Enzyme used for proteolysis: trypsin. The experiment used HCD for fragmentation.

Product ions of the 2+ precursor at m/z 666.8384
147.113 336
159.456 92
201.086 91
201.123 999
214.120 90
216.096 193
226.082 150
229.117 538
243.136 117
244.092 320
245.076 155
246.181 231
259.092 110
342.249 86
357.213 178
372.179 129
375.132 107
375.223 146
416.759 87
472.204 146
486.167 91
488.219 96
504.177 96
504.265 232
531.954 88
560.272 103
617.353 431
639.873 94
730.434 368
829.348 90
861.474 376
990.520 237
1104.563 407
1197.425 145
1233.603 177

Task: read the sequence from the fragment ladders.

Since the precursor at m/z 666.8384 has charge 2+, its neutral mass is 1331.662 Da.

Start at 19.018 (water plus a proton) and follow the y series from the C-terminus:
y1 147.113: +128.095 = K
y2 246.181: +99.068 = V
y3 375.223: +129.042 = E
y4 504.265: +129.042 = E
y5 617.353: +113.088 = L/I
y6 730.434: +113.081 = L/I
y7 861.474: +131.040 = M
y8 990.520: +129.046 = E
y9 1104.563: +114.043 = N
y10 1233.603: +129.040 = E
Remainder from the last y ion to MH+: 99.07 = V

b-ion ladder, read starting at the N-terminus, from a single proton (1.007):
b2 229.117: +228.110 = a gap that could be D + L/I, or E + V, or M + P
b4 472.204: +243.087 = a gap that could be D + Q, or E + N, or G + W

The peptide comes out as VENEMLLEEVK, calculated mass 1331.664 Da. Note that the steps do not separate L from I.

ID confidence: secure
Fragment matches: 147.113 (y1+); 201.123 (a2+); 216.096 (int. EN-CO); 226.082 (int. EN-H2O); 229.117 (b2+); 243.136 (int. LE); 244.092 (int. EN); 246.181 (y2+); 259.092 (int. EE); 357.213 (y3-H2O+); 372.179 (int. LEE); 375.132 (int. NEM); 375.223 (y3+); 472.204 (b4+); 488.219 (int. NEML); 504.177 (int. ENEM); 504.265 (y4+); 617.353 (y5+); 730.434 (y6+); 861.474 (y7+); 990.520 (y8+); 1104.563 (y9+); 1233.603 (y10+)